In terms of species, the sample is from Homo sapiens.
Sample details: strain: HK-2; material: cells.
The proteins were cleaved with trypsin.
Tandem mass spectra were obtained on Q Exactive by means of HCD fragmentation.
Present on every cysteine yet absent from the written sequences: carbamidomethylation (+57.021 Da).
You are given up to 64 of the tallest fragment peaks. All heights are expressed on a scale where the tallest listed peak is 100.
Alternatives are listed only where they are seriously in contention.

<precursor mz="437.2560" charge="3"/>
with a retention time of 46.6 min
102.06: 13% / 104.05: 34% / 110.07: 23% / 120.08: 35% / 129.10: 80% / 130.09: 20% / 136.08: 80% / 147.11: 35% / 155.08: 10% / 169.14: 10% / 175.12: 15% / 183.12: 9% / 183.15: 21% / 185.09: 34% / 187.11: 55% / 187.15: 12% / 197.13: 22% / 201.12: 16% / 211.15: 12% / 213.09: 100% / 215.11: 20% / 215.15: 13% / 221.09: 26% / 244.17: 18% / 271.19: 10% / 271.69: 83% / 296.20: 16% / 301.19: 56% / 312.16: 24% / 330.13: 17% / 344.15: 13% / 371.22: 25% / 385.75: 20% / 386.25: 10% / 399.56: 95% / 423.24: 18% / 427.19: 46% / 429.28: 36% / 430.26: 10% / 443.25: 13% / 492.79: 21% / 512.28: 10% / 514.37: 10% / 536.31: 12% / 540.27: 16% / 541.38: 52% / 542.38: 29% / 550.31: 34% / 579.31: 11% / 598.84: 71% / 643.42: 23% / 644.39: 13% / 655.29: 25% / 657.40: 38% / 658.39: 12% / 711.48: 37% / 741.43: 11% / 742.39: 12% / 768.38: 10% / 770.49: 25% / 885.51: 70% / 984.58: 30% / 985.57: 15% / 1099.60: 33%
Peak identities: 129.10 y1-H2O | 130.09 y1-NH3 | 147.11 y1 | 183.15 a2 | 211.15 b2 | 215.15 y4 2+ | 244.17 y2 | 271.69 y5 2+ | 301.19 y3 | 312.16 internal PDV | 330.13 internal DVD | 385.75 y7 2+ | 399.56 y11 3+ | 427.19 internal PDVD | 429.28 y4 | 492.79 y9 2+ | 512.28 a5 | 540.27 b5 | 542.38 y5 | 550.31 y10 2+ | 598.84 y11 2+ | 657.40 y6 | 768.38 b7 | 770.49 y7 | 885.51 y8 | 984.58 y9 | 1099.60 y10
Candidate sequences:
1. IPDVDLDLKGPK (0.50)
2. LPDVDLDLKGPK (0.50)
Leucine and isoleucine cannot be told apart here.
Measured neutral mass: 1308.746 Da